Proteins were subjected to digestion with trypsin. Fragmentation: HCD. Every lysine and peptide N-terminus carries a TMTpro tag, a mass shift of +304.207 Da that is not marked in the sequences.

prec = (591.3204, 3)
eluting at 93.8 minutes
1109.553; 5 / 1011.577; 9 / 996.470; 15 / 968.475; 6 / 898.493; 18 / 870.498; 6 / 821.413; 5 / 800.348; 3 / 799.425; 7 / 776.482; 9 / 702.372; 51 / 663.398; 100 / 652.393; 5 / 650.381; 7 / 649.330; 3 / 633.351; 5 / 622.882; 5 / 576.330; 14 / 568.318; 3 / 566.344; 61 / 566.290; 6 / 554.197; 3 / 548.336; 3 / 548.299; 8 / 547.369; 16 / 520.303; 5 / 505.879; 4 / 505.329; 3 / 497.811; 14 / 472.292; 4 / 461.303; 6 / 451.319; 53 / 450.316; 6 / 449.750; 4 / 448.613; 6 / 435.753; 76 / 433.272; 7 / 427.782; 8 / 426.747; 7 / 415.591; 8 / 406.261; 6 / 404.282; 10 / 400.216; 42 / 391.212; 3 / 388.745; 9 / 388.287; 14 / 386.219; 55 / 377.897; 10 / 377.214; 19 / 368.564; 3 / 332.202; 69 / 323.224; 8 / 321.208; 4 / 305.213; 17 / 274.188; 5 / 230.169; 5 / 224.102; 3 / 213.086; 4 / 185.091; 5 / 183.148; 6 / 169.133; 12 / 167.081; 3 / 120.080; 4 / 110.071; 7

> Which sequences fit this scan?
{"VGDGS[+79.9663]PVLPDK": 0.99}

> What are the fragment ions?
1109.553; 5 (b8) / 1011.577; 9 (b8-H3PO4) / 996.470; 15 (b7) / 968.475; 6 (a7) / 898.493; 18 (b7-H3PO4) / 870.498; 6 (none) / 821.413; 5 (none) / 800.348; 3 (b5) / 799.425; 7 (b6-H3PO4) / 776.482; 9 (y4) / 702.372; 51 (b5-H3PO4) / 663.398; 100 (y3) / 652.393; 5 (none) / 650.381; 7 (none) / 649.330; 3 (none) / 633.351; 5 (b4) / 622.882; 5 (none) / 576.330; 14 (b3) / 568.318; 3 (none) / 566.344; 61 (y2) / 566.290; 6 (none) / 554.197; 3 (none) / 548.336; 3 (a3) / 548.299; 8 (none) / 547.369; 16 (none) / 520.303; 5 (none) / 505.879; 4 (none) / 505.329; 3 (none) / 497.811; 14 (none) / 472.292; 4 (none) / 461.303; 6 (b2) / 451.319; 53 (y1) / 450.316; 6 (none) / 449.750; 4 (none) / 448.613; 6 (none) / 435.753; 76 (none) / 433.272; 7 (none) / 427.782; 8 (none) / 426.747; 7 (none) / 415.591; 8 (none) / 406.261; 6 (none) / 404.282; 10 (b1) / 400.216; 42 (none) / 391.212; 3 (none) / 388.745; 9 (y4++) / 388.287; 14 (none) / 386.219; 55 (none) / 377.897; 10 (none) / 377.214; 19 (none) / 368.564; 3 (none) / 332.202; 69 (y3++) / 323.224; 8 (none) / 321.208; 4 (none) / 305.213; 17 (intact tag) / 274.188; 5 (none) / 230.169; 5 (none) / 224.102; 3 (none) / 213.086; 4 (int PD) / 185.091; 5 (int PD-CO) / 183.148; 6 (none) / 169.133; 12 (none) / 167.081; 3 (none) / 120.080; 4 (none) / 110.071; 7 (none)

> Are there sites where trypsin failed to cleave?
The peptide contains none.

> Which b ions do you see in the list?
b1, b2, b3, b4, b5, b7 and b8.

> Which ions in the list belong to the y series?
y1, y2, y3 and y4.